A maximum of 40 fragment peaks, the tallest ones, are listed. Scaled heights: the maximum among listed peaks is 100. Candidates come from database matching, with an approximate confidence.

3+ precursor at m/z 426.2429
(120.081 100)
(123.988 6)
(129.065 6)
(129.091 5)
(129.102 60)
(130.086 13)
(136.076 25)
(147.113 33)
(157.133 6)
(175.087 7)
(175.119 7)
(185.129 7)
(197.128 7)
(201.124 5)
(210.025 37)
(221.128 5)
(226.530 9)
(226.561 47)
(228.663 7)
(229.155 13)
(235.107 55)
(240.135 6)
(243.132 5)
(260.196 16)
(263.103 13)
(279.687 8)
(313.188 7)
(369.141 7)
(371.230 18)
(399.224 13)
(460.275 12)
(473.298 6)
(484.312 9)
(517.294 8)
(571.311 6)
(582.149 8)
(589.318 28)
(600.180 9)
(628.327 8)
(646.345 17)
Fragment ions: 147.113 y1, 260.196 y2, 517.294 y4, 646.345 y5, 371.230 b3, 484.312 b4, 129.102 y1-H2O, 130.086 y1-NH3, 628.327 y5-H2O, 120.081 imm(F)
Assignment: IKEIFEEQLK
P(correct): 99%
PTMs: none | Formula: C59H97N13O18 | Precursor mass error: -0.5 ppm | Matched intensity: 42% | Order not fixed by the main ion series: I1-E3, E7-Q8

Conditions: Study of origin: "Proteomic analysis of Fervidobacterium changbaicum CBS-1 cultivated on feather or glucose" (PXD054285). Species of origin: Fervidobacterium changbaicum. Experimental condition: strain: CBS-1; genome: CP026721. The protease used was trypsin. Measured on Orbitrap Exploris 480.